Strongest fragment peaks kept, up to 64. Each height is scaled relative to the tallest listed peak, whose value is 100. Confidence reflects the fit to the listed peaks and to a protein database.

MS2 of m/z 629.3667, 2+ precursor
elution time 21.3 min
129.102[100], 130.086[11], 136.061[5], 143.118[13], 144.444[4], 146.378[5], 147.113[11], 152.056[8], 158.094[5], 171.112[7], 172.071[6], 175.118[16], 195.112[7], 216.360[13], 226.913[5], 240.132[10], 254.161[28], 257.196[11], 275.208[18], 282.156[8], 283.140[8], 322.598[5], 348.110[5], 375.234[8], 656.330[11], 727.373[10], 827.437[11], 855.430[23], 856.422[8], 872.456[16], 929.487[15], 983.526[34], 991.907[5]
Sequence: AVAREEAQKKK - firm, 99%
Modified residues: none | Calculated mass: 1256.7201 Da | Mass error: -1.0 ppm | Explained intensity: 58% | Neutral mass: 1256.719 Da | Order not fixed by the main ion series: A1-V2, A3-E6
Peak labels:
147.11  y1
275.21  y2
171.11  b2
656.33  b6
727.37  b7
855.43  b8
983.53  b9
129.10  y1-H2O
130.09  y1-NH3
257.20  y2-H2O
143.12  a2
827.44  a8

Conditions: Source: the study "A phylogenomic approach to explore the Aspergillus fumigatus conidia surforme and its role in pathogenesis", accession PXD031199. Conditions of this sample: material: conidial surface peptides (trypsin shaving); medium: potato dextrose agar. The digesting enzyme was trypsin. Recorded on Q Exactive HF.